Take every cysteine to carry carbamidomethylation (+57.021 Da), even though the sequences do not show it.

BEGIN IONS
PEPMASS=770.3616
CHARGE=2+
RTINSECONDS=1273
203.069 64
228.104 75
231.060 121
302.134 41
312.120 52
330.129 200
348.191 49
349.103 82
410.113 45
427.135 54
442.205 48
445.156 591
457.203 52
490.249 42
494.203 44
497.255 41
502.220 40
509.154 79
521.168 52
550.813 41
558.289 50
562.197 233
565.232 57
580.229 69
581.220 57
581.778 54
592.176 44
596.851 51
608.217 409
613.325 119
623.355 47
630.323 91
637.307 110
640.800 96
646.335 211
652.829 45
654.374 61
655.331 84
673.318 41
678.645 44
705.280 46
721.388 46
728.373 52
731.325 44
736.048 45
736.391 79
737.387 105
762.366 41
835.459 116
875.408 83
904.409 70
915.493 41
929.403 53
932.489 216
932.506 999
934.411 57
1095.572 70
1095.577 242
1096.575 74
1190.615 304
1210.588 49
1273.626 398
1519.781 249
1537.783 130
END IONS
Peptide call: DDVDYPVVFDDLK 0.99
Chemical formula: C70H102N14O25
Monoisotopic mass: 1538.7141 Da
Precursor error: -3.5 ppm
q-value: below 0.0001
Fragment assignments: {"203.07": "a2", "231.06": "b2", "302.13": "a3", "312.12": "b3-H2O", "330.13": "b3", "445.16": "b4", "490.25": "y4", "558.29": "internal PVVFD", "608.22": "b5", "637.31": "y5", "646.34": "y11-H2O++", "655.33": "y11++", "673.32": "internal PVVFDD", "705.28": "b6", "736.39": "y6", "835.46": "y7", "915.49": "y8-NH3", "932.51": "y8", "1095.57": "y9", "1096.58": "y9 iso1", "1210.59": "y10"}

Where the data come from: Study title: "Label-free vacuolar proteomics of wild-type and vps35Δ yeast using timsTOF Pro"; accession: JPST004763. The sample analysed here came from Saccharomyces cerevisiae. Sample details: strain: BY4741; material: isolated vacuoles; genotype: vps35 deletion; time: stationary phase. The protease used was trypsin. Acquired on timsTOF Pro.